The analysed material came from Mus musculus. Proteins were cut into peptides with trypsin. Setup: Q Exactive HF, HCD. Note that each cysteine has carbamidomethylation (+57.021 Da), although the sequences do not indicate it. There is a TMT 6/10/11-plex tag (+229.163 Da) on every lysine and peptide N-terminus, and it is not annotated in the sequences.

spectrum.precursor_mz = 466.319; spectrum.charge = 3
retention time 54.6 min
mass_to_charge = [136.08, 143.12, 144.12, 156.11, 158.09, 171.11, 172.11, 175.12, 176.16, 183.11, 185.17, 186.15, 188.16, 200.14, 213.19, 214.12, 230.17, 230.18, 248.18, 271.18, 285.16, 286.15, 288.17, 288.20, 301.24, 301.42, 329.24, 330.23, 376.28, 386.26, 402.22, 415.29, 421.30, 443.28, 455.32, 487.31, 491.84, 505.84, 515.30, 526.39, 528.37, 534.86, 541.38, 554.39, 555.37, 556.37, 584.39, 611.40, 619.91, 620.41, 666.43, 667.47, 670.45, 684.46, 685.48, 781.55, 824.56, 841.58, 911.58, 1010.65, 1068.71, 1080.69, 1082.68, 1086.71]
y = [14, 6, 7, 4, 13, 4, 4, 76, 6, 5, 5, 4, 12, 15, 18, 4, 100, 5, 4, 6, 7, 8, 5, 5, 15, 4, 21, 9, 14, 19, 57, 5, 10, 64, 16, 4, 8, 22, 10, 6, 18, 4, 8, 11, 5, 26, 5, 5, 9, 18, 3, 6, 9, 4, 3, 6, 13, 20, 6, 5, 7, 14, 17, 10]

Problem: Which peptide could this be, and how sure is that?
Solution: {"VNIPKVLR": 0.99}

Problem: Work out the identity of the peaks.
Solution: 158.09: y1-NH3+ | 175.12: y1+ | 230.17: cleaved tag | 271.18: y2-NH3+ | 288.20: y2+ | 301.24: a1+ | 329.24: b1+ | 415.29: a2+ | 421.30: y5++ | 443.28: b2+ | 505.84: b5++ | 528.37: a3+ | 534.86: y7++ | 554.39: internal-PKV | 555.37: b6++ | 556.37: b3+ | 667.47: internal-IPKV | 824.56: y5-NH3+ | 841.58: y5+ | 1068.71: y7+

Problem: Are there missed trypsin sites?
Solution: Count: 1. Location: after K5.

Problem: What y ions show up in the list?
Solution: y1, y2, y5 and y7.